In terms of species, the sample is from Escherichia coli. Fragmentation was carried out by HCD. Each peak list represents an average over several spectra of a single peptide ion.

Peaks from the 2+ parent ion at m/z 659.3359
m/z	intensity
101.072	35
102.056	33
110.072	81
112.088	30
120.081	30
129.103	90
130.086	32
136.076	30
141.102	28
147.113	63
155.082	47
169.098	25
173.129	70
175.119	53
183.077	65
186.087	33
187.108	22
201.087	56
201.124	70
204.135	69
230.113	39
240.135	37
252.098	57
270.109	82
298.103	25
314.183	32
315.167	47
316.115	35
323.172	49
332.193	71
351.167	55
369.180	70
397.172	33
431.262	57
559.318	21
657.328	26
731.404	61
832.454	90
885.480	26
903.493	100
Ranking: {"EAS[Formyl]VATATQVQGK": "almost certain, 98%"}
Modifications: formylation on S3; Formula: C54H92N16O22; Bonds covered: 10 of 12
Explained peaks:
147.11 → y1
204.14 → y2
332.19 → y3
431.26 → y4
559.32 → y5
731.40 → y7
832.45 → y8
903.49 → y9
201.09 → b2
316.12 → b3
129.10 → y1-H2O
130.09 → y1-NH3
187.11 → y2-NH3
314.18 → y3-H2O
315.17 → y3-NH3
885.48 → y9-H2O
183.08 → b2-H2O
298.10 → b3-H2O
397.17 → b4-H2O
102.06 → a1
186.09 → internal-QG
230.11 → internal-TQ
101.07 → imm Q